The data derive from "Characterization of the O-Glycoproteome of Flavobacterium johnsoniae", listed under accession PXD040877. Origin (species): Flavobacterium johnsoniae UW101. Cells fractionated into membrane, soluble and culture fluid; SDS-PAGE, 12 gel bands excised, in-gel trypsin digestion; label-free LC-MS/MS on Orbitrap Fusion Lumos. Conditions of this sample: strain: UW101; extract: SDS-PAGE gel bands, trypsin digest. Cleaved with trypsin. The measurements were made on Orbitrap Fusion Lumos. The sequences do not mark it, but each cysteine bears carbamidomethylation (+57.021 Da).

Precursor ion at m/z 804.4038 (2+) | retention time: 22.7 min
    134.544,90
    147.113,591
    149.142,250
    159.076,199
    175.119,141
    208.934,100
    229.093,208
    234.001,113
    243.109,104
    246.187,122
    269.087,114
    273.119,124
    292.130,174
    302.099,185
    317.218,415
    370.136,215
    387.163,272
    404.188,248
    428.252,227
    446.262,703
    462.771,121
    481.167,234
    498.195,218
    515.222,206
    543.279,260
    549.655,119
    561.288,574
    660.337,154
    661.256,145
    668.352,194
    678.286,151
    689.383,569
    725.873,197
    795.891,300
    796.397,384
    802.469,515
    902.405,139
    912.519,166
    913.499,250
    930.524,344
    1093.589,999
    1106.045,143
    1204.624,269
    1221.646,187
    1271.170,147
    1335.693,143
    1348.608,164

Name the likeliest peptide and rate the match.
TGNNQYQLKDEGIK (0.99)

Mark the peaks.
147.113 -> y1, 317.218 -> y3, 446.262 -> y4, 561.288 -> y5, 689.383 -> y6, 802.469 -> y7, 930.524 -> y8, 1093.589 -> y9, 1221.646 -> y10, 1335.693 -> y11, 668.352 -> y11(2+), 159.076 -> b2, 273.119 -> b3, 387.163 -> b4, 515.222 -> b5, 678.286 -> b6, 1348.608 -> b12, 428.252 -> y4-18, 543.279 -> y5-18, 912.519 -> y8-18, 913.499 -> y8-17, 1204.624 -> y10-17, 370.136 -> b4-17, 498.195 -> b5-17, 661.256 -> b6-17, 902.405 -> b8-17, 795.891 -> precursor-17(2+), 229.093 -> internal NN, 243.109 -> internal NQ, 292.130 -> internal QY, 302.099 -> internal DEG, 796.397 -> precursor-17(2+) 13C

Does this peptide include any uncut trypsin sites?
1; cleavage was missed after K9.

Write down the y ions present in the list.
y1, y3, y4, y5, y6, y7, y8, y9, y10 and y11.

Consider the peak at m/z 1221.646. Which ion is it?
m/z 1221.646: y10, the last 10 residues (QYQLKDEGIK), charge 1+.